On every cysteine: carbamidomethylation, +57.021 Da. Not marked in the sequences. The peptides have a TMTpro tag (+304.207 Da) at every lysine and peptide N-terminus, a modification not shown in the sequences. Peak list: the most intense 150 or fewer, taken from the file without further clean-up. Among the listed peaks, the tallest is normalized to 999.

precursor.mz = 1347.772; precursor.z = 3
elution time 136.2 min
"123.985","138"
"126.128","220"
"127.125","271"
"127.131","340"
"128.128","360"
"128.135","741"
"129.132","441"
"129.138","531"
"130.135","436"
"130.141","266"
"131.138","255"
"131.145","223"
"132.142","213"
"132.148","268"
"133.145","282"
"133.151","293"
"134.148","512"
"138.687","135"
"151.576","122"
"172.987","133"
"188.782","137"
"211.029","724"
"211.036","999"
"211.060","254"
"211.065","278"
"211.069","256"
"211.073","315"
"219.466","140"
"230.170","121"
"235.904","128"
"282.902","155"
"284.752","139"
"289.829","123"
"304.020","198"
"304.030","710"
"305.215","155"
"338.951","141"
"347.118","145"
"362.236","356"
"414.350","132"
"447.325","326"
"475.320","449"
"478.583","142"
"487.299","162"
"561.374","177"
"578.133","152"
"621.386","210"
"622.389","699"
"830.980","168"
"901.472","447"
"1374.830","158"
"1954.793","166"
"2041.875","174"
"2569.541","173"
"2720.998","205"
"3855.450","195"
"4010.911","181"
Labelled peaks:
m/z 487.299: y4
m/z 901.472: y8
m/z 362.236: b1 +G
m/z 475.320: b2 +I
m/z 622.389: b3 +F
m/z 447.325: a2
m/z 305.215: tag ion
m/z 126.128: tag reporter
m/z 127.125: tag reporter
m/z 127.131: tag reporter
m/z 128.128: tag reporter
m/z 128.135: tag reporter
m/z 129.132: tag reporter
m/z 129.138: tag reporter
m/z 130.135: tag reporter
m/z 130.141: tag reporter
m/z 131.138: tag reporter
m/z 131.145: tag reporter
m/z 132.142: tag reporter
m/z 132.148: tag reporter
m/z 133.145: tag reporter
m/z 133.151: tag reporter
m/z 134.148: tag reporter
Interpretation: GIFPPQLEKPTMAVIGLVQSLGAAIPTTDLQAR
Confidence in the match: 60%

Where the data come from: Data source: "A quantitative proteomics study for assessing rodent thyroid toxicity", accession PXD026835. Sample origin: Rattus norvegicus. Conditions of this sample: strain: Wistar (RjHan:WI), male; material: liver; fraction: 1. Proteins were digested with trypsin. MS/MS on Q Exactive HF, fragmentation by HCD.